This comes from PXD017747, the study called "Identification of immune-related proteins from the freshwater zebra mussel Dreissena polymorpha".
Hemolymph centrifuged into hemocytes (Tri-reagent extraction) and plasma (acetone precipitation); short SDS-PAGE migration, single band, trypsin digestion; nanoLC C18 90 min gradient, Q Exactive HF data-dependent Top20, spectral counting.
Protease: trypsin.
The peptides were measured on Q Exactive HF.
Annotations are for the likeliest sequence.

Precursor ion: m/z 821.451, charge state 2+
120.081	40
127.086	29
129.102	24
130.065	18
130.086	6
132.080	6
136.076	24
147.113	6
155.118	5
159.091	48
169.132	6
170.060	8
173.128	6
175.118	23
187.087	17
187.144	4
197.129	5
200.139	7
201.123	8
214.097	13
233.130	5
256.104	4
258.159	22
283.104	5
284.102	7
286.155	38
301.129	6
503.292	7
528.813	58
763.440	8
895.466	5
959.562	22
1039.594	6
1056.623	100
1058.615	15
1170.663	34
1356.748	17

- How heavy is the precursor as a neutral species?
  Neutral mass: 1640.887 Da; formula: (m/z − 1.00728) × 2.

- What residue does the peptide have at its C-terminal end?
  It is arginine (R).

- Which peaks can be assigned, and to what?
    175.118 y1
  503.292 y5
  763.440 y7
  959.562 y9
  1056.623 y10
  528.813 y10²⁺
  1170.663 y11
  1356.748 y12
  286.155 b2
  1039.594 y10-NH3
  258.159 a2
  169.132 int PV-CO
  173.128 int LS-CO
  197.129 int PV
  201.123 int LS
  301.129 int WN
  120.081 imm. F
  159.091 imm. W

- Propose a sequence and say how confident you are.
  VWWNPPVFLSGALR (confidence 98%)

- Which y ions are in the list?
  y1, y5, y7, y9, y10, y11 and y12.

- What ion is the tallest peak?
  It is y10 at m/z 1056.623: the last 10 residues (PPVFLSGALR), charge 1+.